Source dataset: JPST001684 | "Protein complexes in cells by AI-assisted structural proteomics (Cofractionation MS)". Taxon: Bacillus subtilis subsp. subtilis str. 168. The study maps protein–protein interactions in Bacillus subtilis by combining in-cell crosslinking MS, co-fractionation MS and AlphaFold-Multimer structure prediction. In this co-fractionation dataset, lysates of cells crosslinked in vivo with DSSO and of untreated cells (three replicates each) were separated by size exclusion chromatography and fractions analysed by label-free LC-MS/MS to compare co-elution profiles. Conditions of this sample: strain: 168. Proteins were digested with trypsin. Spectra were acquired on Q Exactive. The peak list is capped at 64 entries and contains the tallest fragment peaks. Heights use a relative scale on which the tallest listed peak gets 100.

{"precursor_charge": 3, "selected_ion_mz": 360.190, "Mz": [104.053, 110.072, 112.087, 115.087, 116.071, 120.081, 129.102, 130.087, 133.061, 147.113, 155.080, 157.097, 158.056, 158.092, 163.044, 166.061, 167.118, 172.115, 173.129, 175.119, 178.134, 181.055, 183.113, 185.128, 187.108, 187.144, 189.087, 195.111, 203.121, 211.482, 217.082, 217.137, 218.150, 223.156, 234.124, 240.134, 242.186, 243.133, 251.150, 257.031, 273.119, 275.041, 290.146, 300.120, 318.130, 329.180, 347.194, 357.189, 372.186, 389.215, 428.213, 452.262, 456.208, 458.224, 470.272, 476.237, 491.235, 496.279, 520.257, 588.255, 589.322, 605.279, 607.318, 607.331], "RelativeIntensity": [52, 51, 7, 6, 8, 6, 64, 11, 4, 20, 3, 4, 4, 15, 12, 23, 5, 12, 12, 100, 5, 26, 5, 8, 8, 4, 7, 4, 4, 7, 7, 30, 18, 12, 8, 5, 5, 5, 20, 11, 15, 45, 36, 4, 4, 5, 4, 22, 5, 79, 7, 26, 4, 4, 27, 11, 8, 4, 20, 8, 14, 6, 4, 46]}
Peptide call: IKSETMVDR
Confidence: 98%
Modifications: none; Chemical formula: C44H79N13O16S; Explained intensity: 34%; Bonds covered: 5 of 8; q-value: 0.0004; Protein: GTPase HflX (hflX, P94478); Position in protein: 382-390; Species: Bacillus subtilis; Order not fixed by the main ion series: I1-K2, S3-T5
Matched peaks:
104.053 imm. M
112.087 imm. R-NH3
158.092 y(1)-NH3
175.119 y(1)
195.111 y(3)(2+)
242.186 b(2)
273.119 y(2)-NH3
290.146 y(2)
300.120 internal SET-H2O
318.130 internal SET
372.186 y(3)-NH3
389.215 y(3)
520.257 y(4)